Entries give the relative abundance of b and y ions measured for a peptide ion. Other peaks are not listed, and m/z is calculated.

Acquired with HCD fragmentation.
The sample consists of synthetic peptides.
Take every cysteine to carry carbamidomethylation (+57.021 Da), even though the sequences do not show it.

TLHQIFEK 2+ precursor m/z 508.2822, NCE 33
147.113	311	y1
215.139	75	b2
276.155	129	y2
352.198	253	b3
401.216	999	y6^2
423.224	188	y3
457.758	100	y7^2
480.257	188	b4
536.308	189	y4
593.341	168	b5
664.366	261	y5
740.409	63	b6
801.425	507	y6
869.452	23	b7

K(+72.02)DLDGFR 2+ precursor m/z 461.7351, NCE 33
175.119	208	y1
316.150	323	b2
322.187	25	y2
379.209	951	y3
429.234	80	b3
494.236	341	y4
544.261	10	b4
607.320	814	y5
722.347	999	y6

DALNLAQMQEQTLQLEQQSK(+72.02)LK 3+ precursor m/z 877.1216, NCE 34
147.113	616	y1
187.071	339	b2
260.197	284	y2
300.155	334	b3
402.235	55	y6^2
414.198	502	b4
460.313	304	y3
527.282	473	b5
547.345	541	y4
598.320	402	b6
675.404	278	y5
726.378	114	b7
803.462	393	y6
857.419	143	b8
932.505	999	y7
985.477	89	b9
1045.589	899	y8
1173.647	582	y9
1286.731	277	y10
1387.779	216	y11
1515.838	77	y12